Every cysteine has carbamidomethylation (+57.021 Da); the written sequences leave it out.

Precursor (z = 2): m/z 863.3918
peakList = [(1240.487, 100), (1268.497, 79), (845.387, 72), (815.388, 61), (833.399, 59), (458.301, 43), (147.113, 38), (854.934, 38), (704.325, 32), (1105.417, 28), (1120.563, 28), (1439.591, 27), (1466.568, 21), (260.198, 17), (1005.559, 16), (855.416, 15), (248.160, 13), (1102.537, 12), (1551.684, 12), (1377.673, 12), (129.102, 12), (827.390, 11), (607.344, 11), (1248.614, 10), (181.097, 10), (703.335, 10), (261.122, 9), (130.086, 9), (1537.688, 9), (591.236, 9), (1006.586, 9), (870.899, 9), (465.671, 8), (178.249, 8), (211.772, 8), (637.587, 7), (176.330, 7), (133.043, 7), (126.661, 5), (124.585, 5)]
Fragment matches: no ion series assigned
Peptide call: no reliable match

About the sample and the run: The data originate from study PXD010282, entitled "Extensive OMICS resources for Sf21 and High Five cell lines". Species listed for the study: Spodoptera frugiperda and Trichoplusia ni. Recorded for this sample: strain: High Five; material: cells; extract: tryptic peptides, high pH reversed-phase prefractionated; method: MaxQuant Andromeda peak list, HCD FTMS. Protease used: trypsin. Charge deconvolution was applied to those fragments whose charge was readable.